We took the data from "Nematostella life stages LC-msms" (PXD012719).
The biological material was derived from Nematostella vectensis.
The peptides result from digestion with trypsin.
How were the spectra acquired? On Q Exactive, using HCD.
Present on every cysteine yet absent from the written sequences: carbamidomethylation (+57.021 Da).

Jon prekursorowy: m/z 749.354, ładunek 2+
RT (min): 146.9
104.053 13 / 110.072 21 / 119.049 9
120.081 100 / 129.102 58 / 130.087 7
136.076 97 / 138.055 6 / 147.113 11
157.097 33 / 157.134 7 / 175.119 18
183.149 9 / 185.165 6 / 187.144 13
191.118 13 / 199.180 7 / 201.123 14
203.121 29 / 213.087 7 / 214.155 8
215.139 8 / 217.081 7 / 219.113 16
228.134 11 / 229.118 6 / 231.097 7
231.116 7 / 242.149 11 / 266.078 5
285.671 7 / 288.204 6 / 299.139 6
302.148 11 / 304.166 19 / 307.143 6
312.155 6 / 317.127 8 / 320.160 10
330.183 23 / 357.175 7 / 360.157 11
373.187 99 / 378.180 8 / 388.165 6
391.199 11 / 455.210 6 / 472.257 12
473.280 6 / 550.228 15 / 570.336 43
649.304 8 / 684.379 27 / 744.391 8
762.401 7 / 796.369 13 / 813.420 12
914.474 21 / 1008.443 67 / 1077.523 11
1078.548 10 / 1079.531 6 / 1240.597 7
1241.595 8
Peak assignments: y1 +K at 147.113 | y2 +C at 307.143 | y3 +A at 378.180 | y5 +GD at 550.228 | y6 +V at 649.304 | y7 +F at 796.369 | y9 +PD at 1008.443 | b1 +(carb)-L at 157.097 | b2 +F at 304.166 | b3 +S at 391.199 | y1-NH3 at 130.087 | b3-H2O at 373.187 | b4-H2O at 472.257 | a1 at 129.102 | internal-PD at 213.087 | internal-VPD at 312.155 | internal-PDF at 360.157 | immonium F at 120.081
Sequences that fit: {"(carb)-LFSVPDFVGDACK": "90%"}
PTMs: carbamylation on the N-terminus; Molecular formula: C67H100N16O21S; Monoisotopic mass: 1496.6970 Da; Share of listed intensity explained: 45%; Source protein: Major vault protein (NEMVEDRAFT_v1g190506, A7SJL4); Protein positions: 565-577; Species: Nematostella vectensis; Observed mass: 1496.693 Da